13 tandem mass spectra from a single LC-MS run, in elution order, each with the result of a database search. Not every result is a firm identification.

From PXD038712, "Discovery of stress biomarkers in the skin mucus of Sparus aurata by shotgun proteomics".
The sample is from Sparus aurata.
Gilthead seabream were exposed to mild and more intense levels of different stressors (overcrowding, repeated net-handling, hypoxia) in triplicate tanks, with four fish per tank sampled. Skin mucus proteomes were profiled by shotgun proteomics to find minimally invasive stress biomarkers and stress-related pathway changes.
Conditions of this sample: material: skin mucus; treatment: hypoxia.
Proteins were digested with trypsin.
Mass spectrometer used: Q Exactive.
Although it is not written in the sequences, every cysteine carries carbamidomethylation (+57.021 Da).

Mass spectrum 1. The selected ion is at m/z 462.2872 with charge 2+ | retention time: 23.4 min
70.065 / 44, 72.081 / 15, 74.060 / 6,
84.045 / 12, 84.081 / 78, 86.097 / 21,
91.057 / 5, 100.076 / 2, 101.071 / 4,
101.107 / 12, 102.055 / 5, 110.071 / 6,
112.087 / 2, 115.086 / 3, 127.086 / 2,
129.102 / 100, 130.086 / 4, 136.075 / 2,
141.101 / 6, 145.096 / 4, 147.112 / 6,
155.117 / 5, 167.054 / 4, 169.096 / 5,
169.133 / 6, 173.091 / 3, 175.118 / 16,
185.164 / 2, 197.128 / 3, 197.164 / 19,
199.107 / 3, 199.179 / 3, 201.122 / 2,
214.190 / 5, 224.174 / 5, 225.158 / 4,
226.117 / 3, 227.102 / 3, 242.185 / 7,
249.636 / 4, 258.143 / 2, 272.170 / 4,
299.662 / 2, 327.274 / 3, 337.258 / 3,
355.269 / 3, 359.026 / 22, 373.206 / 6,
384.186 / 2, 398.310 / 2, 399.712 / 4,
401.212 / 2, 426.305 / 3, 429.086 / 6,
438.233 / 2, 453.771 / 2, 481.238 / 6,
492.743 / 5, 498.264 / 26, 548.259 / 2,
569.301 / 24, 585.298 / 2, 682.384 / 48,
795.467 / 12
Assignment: KLLKM[Oxidation]FK (35%)
Fragment annotation:
70.065 / 44 = unknown, 72.081 / 15 = unknown, 74.060 / 6 = unknown,
84.045 / 12 = unknown, 84.081 / 78 = Imm-K-NH3, 86.097 / 21 = Imm-L/I,
91.057 / 5 = unknown, 100.076 / 2 = unknown, 101.071 / 4 = unknown,
101.107 / 12 = a1, 102.055 / 5 = unknown, 110.071 / 6 = unknown,
112.087 / 2 = unknown, 115.086 / 3 = unknown, 127.086 / 2 = unknown,
129.102 / 100 = y1-H2O, 130.086 / 4 = y1-NH3, 136.075 / 2 = unknown,
141.101 / 6 = unknown, 145.096 / 4 = unknown, 147.112 / 6 = y1,
155.117 / 5 = unknown, 167.054 / 4 = unknown, 169.096 / 5 = unknown,
169.133 / 6 = unknown, 173.091 / 3 = unknown, 175.118 / 16 = unknown,
185.164 / 2 = unknown, 197.128 / 3 = unknown, 197.164 / 19 = unknown,
199.107 / 3 = unknown, 199.179 / 3 = unknown, 201.122 / 2 = unknown,
214.190 / 5 = a2, 224.174 / 5 = b2-H2O, 225.158 / 4 = b2-NH3,
226.117 / 3 = unknown, 227.102 / 3 = unknown, 242.185 / 7 = b2,
249.636 / 4 = unknown, 258.143 / 2 = unknown, 272.170 / 4 = unknown,
299.662 / 2 = unknown, 327.274 / 3 = a3, 337.258 / 3 = b3-H2O,
355.269 / 3 = b3, 359.026 / 22 = unknown, 373.206 / 6 = unknown,
384.186 / 2 = unknown, 398.310 / 2 = unknown, 399.712 / 4 = unknown,
401.212 / 2 = unknown, 426.305 / 3 = unknown, 429.086 / 6 = unknown,
438.233 / 2 = unknown, 453.771 / 2 = p-NH3++, 481.238 / 6 = unknown,
492.743 / 5 = unknown, 498.264 / 26 = unknown, 548.259 / 2 = unknown,
569.301 / 24 = y4, 585.298 / 2 = unknown, 682.384 / 48 = y5,
795.467 / 12 = y6

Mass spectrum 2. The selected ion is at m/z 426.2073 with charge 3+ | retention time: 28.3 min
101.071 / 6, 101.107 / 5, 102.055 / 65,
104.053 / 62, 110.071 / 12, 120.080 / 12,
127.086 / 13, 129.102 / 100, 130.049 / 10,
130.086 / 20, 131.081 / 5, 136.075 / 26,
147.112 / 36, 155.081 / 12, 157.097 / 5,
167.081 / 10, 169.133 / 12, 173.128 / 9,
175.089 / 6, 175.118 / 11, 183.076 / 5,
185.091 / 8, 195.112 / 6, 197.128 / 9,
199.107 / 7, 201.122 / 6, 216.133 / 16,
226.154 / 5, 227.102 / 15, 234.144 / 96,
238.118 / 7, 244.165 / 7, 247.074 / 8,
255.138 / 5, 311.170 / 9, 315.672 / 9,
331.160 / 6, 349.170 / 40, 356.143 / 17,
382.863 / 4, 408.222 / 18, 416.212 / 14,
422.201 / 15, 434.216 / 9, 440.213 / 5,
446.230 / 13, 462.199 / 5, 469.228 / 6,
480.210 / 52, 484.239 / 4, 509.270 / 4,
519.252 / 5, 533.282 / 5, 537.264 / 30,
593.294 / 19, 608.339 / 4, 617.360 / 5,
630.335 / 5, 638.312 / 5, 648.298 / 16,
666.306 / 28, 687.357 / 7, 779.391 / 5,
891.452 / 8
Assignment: EAKPEELMDSK (99%)
Precursor error: -1.2 ppm
Share of listed intensity explained: 68%
Fragment annotation:
101.071 / 6 = unknown, 101.107 / 5 = Imm-K, 102.055 / 65 = a1,
104.053 / 62 = Imm-M, 110.071 / 12 = unknown, 120.080 / 12 = unknown,
127.086 / 13 = unknown, 129.102 / 100 = y1-H2O, 130.049 / 10 = unknown,
130.086 / 20 = y1-NH3, 131.081 / 5 = unknown, 136.075 / 26 = unknown,
147.112 / 36 = y1, 155.081 / 12 = unknown, 157.097 / 5 = unknown,
167.081 / 10 = unknown, 169.133 / 12 = unknown, 173.128 / 9 = unknown,
175.089 / 6 = y3++, 175.118 / 11 = unknown, 183.076 / 5 = b2-H2O,
185.091 / 8 = unknown, 195.112 / 6 = unknown, 197.128 / 9 = unknown,
199.107 / 7 = int(PE-CO), 201.122 / 6 = unknown, 216.133 / 16 = y2-H2O,
226.154 / 5 = int(KP), 227.102 / 15 = int(PE), 234.144 / 96 = y2,
238.118 / 7 = unknown, 244.165 / 7 = unknown, 247.074 / 8 = int(MD),
255.138 / 5 = unknown, 311.170 / 9 = b3-H2O, 315.672 / 9 = unknown,
331.160 / 6 = y3-H2O, 349.170 / 40 = y3, 356.143 / 17 = int(PEE),
382.863 / 4 = unknown, 408.222 / 18 = b4-H2O, 416.212 / 14 = unknown,
422.201 / 15 = unknown, 434.216 / 9 = unknown, 440.213 / 5 = unknown,
446.230 / 13 = unknown, 462.199 / 5 = y4-H2O, 469.228 / 6 = int(PEEL),
480.210 / 52 = y4, 484.239 / 4 = int(KPEE), 509.270 / 4 = unknown,
519.252 / 5 = unknown, 533.282 / 5 = unknown, 537.264 / 30 = b5-H2O,
593.294 / 19 = y5, 608.339 / 4 = unknown, 617.360 / 5 = unknown,
630.335 / 5 = unknown, 638.312 / 5 = unknown, 648.298 / 16 = unknown,
666.306 / 28 = b6-H2O, 687.357 / 7 = unknown, 779.391 / 5 = b7-H2O,
891.452 / 8 = unknown

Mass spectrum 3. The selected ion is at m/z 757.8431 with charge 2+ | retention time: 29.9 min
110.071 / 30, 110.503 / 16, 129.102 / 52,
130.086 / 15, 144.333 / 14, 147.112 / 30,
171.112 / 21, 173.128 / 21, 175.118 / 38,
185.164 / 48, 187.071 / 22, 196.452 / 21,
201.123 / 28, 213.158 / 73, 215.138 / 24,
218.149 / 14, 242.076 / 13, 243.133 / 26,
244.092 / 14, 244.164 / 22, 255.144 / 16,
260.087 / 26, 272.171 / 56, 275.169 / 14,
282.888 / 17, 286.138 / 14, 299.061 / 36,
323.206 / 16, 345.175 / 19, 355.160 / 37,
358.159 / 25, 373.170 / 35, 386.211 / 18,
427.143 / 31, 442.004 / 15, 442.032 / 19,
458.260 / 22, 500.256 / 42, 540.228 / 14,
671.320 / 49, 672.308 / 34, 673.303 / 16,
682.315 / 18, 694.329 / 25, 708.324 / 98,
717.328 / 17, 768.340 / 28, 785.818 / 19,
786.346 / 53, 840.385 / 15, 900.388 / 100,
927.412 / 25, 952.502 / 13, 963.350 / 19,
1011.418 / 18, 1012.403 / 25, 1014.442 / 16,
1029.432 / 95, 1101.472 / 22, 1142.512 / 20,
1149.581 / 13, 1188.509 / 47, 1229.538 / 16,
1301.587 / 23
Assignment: no confident match

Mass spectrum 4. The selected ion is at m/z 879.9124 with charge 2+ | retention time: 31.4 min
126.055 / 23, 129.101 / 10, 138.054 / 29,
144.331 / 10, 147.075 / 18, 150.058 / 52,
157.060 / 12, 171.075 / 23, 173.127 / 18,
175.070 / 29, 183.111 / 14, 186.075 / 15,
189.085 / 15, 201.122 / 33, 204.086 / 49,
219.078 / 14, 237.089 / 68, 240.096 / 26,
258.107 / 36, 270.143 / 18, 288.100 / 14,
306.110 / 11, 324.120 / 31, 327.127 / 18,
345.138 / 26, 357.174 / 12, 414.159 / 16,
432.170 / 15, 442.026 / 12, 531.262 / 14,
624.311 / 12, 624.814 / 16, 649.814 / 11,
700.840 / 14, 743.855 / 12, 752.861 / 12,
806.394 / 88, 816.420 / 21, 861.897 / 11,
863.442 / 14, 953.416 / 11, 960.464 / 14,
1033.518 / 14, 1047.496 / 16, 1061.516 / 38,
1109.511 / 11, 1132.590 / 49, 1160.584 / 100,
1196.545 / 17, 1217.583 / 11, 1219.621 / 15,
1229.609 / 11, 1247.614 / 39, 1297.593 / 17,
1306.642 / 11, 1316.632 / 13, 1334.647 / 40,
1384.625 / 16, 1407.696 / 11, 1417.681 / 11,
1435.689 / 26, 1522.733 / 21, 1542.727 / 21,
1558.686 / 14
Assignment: not identified

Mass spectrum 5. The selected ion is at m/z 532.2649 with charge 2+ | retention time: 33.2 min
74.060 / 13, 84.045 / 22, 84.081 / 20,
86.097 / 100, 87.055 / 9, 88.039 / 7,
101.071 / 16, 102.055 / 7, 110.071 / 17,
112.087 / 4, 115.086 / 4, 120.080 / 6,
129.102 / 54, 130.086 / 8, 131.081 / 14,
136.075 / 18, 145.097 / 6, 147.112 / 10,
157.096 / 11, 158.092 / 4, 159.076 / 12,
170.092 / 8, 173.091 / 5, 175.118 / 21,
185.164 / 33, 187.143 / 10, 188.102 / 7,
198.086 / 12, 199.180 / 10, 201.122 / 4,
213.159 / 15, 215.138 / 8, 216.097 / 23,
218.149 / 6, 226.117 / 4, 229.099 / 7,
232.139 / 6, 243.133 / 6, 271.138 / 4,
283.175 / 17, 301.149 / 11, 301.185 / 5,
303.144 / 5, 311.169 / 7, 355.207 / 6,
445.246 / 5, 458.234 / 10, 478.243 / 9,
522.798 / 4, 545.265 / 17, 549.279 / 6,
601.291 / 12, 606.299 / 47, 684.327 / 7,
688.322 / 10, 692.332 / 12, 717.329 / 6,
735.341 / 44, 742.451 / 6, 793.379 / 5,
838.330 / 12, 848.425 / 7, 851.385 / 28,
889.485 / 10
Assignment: GGTLEGAATMR (98%)
Precursor error: +2.3 ppm
Share of listed intensity explained: 42%
Fragment annotation:
74.060 / 13 = Imm-T, 84.045 / 22 = Imm-E-H2O, 84.081 / 20 = unknown,
86.097 / 100 = Imm-L/I, 87.055 / 9 = a2, 88.039 / 7 = unknown,
101.071 / 16 = unknown, 102.055 / 7 = Imm-E, 110.071 / 17 = unknown,
112.087 / 4 = Imm-R-NH3, 115.086 / 4 = unknown, 120.080 / 6 = unknown,
129.102 / 54 = unknown, 130.086 / 8 = unknown, 131.081 / 14 = unknown,
136.075 / 18 = unknown, 145.097 / 6 = unknown, 147.112 / 10 = unknown,
157.096 / 11 = unknown, 158.092 / 4 = y1-NH3, 159.076 / 12 = unknown,
170.092 / 8 = unknown, 173.091 / 5 = unknown, 175.118 / 21 = y1,
185.164 / 33 = unknown, 187.143 / 10 = unknown, 188.102 / 7 = a3,
198.086 / 12 = b3-H2O, 199.180 / 10 = unknown, 201.122 / 4 = unknown,
213.159 / 15 = unknown, 215.138 / 8 = unknown, 216.097 / 23 = b3,
218.149 / 6 = unknown, 226.117 / 4 = unknown, 229.099 / 7 = unknown,
232.139 / 6 = unknown, 243.133 / 6 = unknown, 271.138 / 4 = unknown,
283.175 / 17 = unknown, 301.149 / 11 = int(GAAT), 301.185 / 5 = unknown,
303.144 / 5 = unknown, 311.169 / 7 = b4-H2O, 355.207 / 6 = unknown,
445.246 / 5 = unknown, 458.234 / 10 = unknown, 478.243 / 9 = y4,
522.798 / 4 = unknown, 545.265 / 17 = unknown, 549.279 / 6 = y5,
601.291 / 12 = unknown, 606.299 / 47 = y6, 684.327 / 7 = unknown,
688.322 / 10 = unknown, 692.332 / 12 = unknown, 717.329 / 6 = y7-H2O,
735.341 / 44 = y7, 742.451 / 6 = unknown, 793.379 / 5 = unknown,
838.330 / 12 = unknown, 848.425 / 7 = y8, 851.385 / 28 = unknown,
889.485 / 10 = unknown

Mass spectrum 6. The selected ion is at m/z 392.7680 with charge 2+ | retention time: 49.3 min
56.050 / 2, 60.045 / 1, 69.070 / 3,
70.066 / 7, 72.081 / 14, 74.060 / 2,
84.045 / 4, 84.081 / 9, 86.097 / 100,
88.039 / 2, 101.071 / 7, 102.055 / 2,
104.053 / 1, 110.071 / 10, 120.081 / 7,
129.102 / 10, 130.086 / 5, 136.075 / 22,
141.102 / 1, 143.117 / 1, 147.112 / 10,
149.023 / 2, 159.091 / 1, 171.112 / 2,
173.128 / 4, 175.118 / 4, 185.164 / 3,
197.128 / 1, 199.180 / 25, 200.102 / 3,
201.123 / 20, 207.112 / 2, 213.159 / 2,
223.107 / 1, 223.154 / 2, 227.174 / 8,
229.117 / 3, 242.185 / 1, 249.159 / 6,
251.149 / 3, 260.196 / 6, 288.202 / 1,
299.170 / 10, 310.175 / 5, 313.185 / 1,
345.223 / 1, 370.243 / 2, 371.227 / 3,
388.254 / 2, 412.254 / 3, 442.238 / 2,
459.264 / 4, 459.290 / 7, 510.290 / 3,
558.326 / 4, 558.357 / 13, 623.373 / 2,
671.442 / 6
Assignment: ILVAQLK (98%)
Precursor error: -0.5 ppm
Share of listed intensity explained: 67%
Fragment annotation:
56.050 / 2 = unknown, 60.045 / 1 = unknown, 69.070 / 3 = unknown,
70.066 / 7 = unknown, 72.081 / 14 = Imm-V, 74.060 / 2 = unknown,
84.045 / 4 = Imm-Q-NH3, 84.081 / 9 = Imm-K-NH3, 86.097 / 100 = Imm-L/I,
88.039 / 2 = unknown, 101.071 / 7 = Imm-Q, 102.055 / 2 = unknown,
104.053 / 1 = unknown, 110.071 / 10 = unknown, 120.081 / 7 = unknown,
129.102 / 10 = y1-H2O, 130.086 / 5 = y1-NH3, 136.075 / 22 = unknown,
141.102 / 1 = unknown, 143.117 / 1 = int(VA-CO), 147.112 / 10 = y1,
149.023 / 2 = unknown, 159.091 / 1 = unknown, 171.112 / 2 = int(VA),
173.128 / 4 = unknown, 175.118 / 4 = unknown, 185.164 / 3 = int(LV-CO),
197.128 / 1 = unknown, 199.180 / 25 = a2, 200.102 / 3 = int(AQ),
201.123 / 20 = unknown, 207.112 / 2 = unknown, 213.159 / 2 = int(LV),
223.107 / 1 = unknown, 223.154 / 2 = unknown, 227.174 / 8 = b2,
229.117 / 3 = unknown, 242.185 / 1 = y2-H2O, 249.159 / 6 = unknown,
251.149 / 3 = unknown, 260.196 / 6 = y2, 288.202 / 1 = unknown,
299.170 / 10 = int(VAQ), 310.175 / 5 = unknown, 313.185 / 1 = int(AQL),
345.223 / 1 = unknown, 370.243 / 2 = y3-H2O, 371.227 / 3 = y3-NH3,
388.254 / 2 = y3, 412.254 / 3 = int(LVAQ), 442.238 / 2 = unknown,
459.264 / 4 = unknown, 459.290 / 7 = y4, 510.290 / 3 = unknown,
558.326 / 4 = unknown, 558.357 / 13 = y5, 623.373 / 2 = unknown,
671.442 / 6 = y6

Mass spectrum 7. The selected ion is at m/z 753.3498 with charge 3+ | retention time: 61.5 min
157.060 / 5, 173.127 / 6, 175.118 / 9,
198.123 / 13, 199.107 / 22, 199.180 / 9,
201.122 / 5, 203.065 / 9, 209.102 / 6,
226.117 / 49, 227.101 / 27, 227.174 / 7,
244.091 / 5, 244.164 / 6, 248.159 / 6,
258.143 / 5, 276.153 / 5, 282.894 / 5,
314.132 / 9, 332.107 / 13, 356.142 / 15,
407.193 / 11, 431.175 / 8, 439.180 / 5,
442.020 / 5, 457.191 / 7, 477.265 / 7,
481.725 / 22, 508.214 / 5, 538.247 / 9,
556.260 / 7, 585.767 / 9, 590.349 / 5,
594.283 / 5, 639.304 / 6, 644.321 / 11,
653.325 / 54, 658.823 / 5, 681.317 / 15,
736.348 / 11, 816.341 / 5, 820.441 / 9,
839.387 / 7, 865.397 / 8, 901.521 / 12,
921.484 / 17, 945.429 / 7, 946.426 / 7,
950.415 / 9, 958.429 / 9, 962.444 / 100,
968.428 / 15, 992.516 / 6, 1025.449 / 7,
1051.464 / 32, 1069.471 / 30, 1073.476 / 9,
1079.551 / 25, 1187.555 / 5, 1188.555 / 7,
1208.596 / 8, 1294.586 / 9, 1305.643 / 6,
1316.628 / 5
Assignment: none found

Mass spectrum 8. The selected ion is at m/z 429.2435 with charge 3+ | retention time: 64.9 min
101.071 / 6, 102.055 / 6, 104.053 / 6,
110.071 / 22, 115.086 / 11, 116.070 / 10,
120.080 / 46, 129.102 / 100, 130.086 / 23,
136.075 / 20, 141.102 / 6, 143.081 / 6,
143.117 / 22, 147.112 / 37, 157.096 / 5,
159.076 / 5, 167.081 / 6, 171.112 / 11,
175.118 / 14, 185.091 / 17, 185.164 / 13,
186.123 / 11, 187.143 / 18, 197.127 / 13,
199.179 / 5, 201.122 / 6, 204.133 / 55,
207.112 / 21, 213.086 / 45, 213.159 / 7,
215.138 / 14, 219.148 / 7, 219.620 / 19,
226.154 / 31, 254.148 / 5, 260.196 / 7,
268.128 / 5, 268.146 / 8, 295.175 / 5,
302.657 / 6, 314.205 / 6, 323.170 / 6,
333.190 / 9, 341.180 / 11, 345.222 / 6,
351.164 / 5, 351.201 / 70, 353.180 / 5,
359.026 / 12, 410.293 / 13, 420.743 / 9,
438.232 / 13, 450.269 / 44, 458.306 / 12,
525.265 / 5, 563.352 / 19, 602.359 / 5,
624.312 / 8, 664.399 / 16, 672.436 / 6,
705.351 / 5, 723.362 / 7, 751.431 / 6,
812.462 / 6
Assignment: unidentified

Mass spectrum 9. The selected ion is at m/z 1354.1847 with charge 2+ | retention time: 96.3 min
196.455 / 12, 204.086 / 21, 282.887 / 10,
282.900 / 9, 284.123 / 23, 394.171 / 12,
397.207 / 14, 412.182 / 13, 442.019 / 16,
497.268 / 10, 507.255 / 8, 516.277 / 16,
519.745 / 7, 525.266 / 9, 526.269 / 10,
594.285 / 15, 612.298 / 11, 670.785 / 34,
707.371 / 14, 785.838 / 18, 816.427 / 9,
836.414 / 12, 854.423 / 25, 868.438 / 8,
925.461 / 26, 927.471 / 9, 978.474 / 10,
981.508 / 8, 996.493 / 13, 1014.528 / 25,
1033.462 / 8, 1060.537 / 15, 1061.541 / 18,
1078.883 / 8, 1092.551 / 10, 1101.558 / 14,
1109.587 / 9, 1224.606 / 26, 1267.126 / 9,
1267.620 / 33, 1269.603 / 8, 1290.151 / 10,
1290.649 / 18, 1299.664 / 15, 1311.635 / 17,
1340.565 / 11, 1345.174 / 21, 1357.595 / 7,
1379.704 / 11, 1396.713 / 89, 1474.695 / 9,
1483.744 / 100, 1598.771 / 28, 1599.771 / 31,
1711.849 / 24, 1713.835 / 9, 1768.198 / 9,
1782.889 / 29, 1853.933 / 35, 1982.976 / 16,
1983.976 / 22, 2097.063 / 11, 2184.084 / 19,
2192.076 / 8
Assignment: AGPGELSLEAALDSPPTSPTGSRPGSGAK (99%)
Precursor error: +3.2 ppm
Share of listed intensity explained: 70%
Fragment annotation:
196.455 / 12 = unknown, 204.086 / 21 = unknown, 282.887 / 10 = unknown,
282.900 / 9 = unknown, 284.123 / 23 = int(PGE), 394.171 / 12 = b5-H2O,
397.207 / 14 = int(PGEL), 412.182 / 13 = b5, 442.019 / 16 = unknown,
497.268 / 10 = a6, 507.255 / 8 = b6-H2O, 516.277 / 16 = y6,
519.745 / 7 = unknown, 525.266 / 9 = b6, 526.269 / 10 = unknown,
594.285 / 15 = b7-H2O, 612.298 / 11 = b7, 670.785 / 34 = unknown,
707.371 / 14 = b8-H2O, 785.838 / 18 = unknown, 816.427 / 9 = y9,
836.414 / 12 = b9-H2O, 854.423 / 25 = b9, 868.438 / 8 = unknown,
925.461 / 26 = b10, 927.471 / 9 = y20++, 978.474 / 10 = b11-H2O,
981.508 / 8 = unknown, 996.493 / 13 = b11, 1014.528 / 25 = y11,
1033.462 / 8 = unknown, 1060.537 / 15 = unknown, 1061.541 / 18 = unknown,
1078.883 / 8 = unknown, 1092.551 / 10 = unknown, 1101.558 / 14 = y12,
1109.587 / 9 = b12, 1224.606 / 26 = b13, 1267.126 / 9 = unknown,
1267.620 / 33 = unknown, 1269.603 / 8 = unknown, 1290.151 / 10 = y27++,
1290.649 / 18 = y27++ isotope, 1299.664 / 15 = y14, 1311.635 / 17 = b14,
1340.565 / 11 = unknown, 1345.174 / 21 = p-H2O++, 1357.595 / 7 = unknown,
1379.704 / 11 = y15-NH3, 1396.713 / 89 = y15, 1474.695 / 9 = unknown,
1483.744 / 100 = y16, 1598.771 / 28 = y17, 1599.771 / 31 = y17 isotope,
1711.849 / 24 = y18, 1713.835 / 9 = unknown, 1768.198 / 9 = unknown,
1782.889 / 29 = y19, 1853.933 / 35 = y20, 1982.976 / 16 = y21,
1983.976 / 22 = y21 isotope, 2097.063 / 11 = unknown, 2184.084 / 19 = unknown,
2192.076 / 8 = b23

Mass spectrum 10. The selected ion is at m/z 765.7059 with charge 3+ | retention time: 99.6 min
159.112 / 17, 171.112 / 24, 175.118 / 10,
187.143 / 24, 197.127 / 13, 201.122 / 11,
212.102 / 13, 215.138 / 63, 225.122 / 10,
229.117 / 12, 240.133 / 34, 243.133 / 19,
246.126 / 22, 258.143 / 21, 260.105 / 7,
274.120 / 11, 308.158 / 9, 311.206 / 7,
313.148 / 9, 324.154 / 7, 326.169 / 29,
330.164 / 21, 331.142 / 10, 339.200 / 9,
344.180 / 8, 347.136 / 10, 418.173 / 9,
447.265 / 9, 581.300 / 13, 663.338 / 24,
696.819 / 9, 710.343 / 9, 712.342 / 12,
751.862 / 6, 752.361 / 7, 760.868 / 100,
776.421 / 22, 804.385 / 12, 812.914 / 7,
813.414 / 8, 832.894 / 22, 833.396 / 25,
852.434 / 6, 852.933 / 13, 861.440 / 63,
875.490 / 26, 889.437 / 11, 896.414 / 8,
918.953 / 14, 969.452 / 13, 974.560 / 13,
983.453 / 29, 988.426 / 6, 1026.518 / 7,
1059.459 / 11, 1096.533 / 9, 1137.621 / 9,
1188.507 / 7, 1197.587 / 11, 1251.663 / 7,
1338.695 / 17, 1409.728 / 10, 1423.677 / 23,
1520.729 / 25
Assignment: no confident match

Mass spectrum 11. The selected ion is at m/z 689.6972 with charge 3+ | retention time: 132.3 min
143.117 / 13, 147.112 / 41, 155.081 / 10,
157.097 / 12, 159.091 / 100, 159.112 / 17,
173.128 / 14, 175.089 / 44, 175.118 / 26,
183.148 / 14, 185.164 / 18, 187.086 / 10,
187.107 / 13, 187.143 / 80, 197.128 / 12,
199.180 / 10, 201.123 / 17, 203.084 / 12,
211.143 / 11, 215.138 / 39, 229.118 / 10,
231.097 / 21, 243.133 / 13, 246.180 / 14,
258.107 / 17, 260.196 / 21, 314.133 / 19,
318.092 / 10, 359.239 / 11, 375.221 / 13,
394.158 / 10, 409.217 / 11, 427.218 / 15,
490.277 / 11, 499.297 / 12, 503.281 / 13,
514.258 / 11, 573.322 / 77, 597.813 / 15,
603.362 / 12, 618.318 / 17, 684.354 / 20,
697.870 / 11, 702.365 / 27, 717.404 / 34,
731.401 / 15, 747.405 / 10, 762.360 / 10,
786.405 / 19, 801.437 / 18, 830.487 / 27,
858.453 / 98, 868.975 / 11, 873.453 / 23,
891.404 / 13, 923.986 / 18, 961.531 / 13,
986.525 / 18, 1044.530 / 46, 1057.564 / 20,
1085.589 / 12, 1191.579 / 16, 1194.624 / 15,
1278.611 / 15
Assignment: no confident match
Several fragments fit a peptide of similar m/z: AMQELVSLHAISPWGAEVK, 3+, precursor 689.37. Ions: 147.112 -> y1 | 203.084 -> b2 | 246.180 -> y2 | 375.221 -> y3 | 503.281 -> y5 | 986.525 -> y9 | 1057.564 -> y10 | 1194.624 -> y11

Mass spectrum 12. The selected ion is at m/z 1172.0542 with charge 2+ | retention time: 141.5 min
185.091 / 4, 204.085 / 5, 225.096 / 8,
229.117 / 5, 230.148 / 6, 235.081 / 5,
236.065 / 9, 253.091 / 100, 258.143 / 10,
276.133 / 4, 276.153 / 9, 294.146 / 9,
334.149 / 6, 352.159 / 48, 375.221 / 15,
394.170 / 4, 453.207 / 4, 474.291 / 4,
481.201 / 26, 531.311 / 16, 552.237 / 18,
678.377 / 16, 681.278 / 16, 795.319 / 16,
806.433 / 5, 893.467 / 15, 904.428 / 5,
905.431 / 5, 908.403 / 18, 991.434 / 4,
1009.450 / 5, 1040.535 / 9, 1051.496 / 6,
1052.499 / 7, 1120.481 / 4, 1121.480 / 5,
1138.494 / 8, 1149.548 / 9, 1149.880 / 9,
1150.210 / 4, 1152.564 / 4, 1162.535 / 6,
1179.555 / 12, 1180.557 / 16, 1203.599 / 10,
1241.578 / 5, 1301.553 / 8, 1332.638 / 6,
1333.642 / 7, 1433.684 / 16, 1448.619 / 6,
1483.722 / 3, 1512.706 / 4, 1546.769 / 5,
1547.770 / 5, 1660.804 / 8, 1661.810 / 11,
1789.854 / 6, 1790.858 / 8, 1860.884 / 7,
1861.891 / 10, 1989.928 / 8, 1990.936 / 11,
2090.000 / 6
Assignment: not identified

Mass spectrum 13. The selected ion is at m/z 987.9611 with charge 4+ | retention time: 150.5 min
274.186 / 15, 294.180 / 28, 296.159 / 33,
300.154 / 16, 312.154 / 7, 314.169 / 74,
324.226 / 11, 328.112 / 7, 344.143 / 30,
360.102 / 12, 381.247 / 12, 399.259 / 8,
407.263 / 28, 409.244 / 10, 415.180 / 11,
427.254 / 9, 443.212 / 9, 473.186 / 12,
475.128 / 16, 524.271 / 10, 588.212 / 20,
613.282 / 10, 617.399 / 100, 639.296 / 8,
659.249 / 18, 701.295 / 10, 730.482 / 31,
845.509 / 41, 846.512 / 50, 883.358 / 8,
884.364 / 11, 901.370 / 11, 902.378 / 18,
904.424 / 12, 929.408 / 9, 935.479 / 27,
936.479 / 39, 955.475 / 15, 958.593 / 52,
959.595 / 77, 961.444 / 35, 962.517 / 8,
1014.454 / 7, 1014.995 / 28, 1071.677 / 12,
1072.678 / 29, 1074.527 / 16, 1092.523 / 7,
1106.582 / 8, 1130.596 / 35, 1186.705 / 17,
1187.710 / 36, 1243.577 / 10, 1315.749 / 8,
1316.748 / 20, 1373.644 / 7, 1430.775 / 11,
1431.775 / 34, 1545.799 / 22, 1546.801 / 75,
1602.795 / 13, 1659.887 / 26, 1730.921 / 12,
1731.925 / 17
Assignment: DVEVTSPPDDSISCLAFSPPTMPGNFLIGGSWANDVR (60%)
Fragment annotation:
274.186 / 15 = y2, 294.180 / 28 = unknown, 296.159 / 33 = unknown,
300.154 / 16 = unknown, 312.154 / 7 = unknown, 314.169 / 74 = unknown,
324.226 / 11 = unknown, 328.112 / 7 = unknown, 344.143 / 30 = b3,
360.102 / 12 = unknown, 381.247 / 12 = unknown, 399.259 / 8 = unknown,
407.263 / 28 = unknown, 409.244 / 10 = unknown, 415.180 / 11 = unknown,
427.254 / 9 = unknown, 443.212 / 9 = b4, 473.186 / 12 = unknown,
475.128 / 16 = unknown, 524.271 / 10 = unknown, 588.212 / 20 = unknown,
613.282 / 10 = b6-H2O, 617.399 / 100 = unknown, 639.296 / 8 = unknown,
659.249 / 18 = unknown, 701.295 / 10 = unknown, 730.482 / 31 = unknown,
845.509 / 41 = unknown, 846.512 / 50 = unknown, 883.358 / 8 = unknown,
884.364 / 11 = unknown, 901.370 / 11 = unknown, 902.378 / 18 = unknown,
904.424 / 12 = y8, 929.408 / 9 = unknown, 935.479 / 27 = unknown,
936.479 / 39 = unknown, 955.475 / 15 = unknown, 958.593 / 52 = unknown,
959.595 / 77 = unknown, 961.444 / 35 = y9, 962.517 / 8 = unknown,
1014.454 / 7 = unknown, 1014.995 / 28 = y19++, 1071.677 / 12 = unknown,
1072.678 / 29 = unknown, 1074.527 / 16 = y10, 1092.523 / 7 = unknown,
1106.582 / 8 = unknown, 1130.596 / 35 = unknown, 1186.705 / 17 = unknown,
1187.710 / 36 = unknown, 1243.577 / 10 = unknown, 1315.749 / 8 = unknown,
1316.748 / 20 = unknown, 1373.644 / 7 = unknown, 1430.775 / 11 = unknown,
1431.775 / 34 = unknown, 1545.799 / 22 = unknown, 1546.801 / 75 = unknown,
1602.795 / 13 = y15, 1659.887 / 26 = unknown, 1730.921 / 12 = unknown,
1731.925 / 17 = unknown
Apparently also in the isolation window: ELALDDEDIIDLPILFK, 2+, precursor 986.53. Ions: 294.180 -> y2 | 314.169 -> b3 | 407.263 -> y3 | 427.254 -> b4 | 617.399 -> y5 | 730.482 -> y6 | 845.509 -> y7 | 901.370 -> b8 | 958.593 -> y8 | 1014.454 -> b9 | 1071.677 -> y9 | 1186.705 -> y10 | 1315.749 -> y11 | 1430.775 -> y12 | 1545.799 -> y13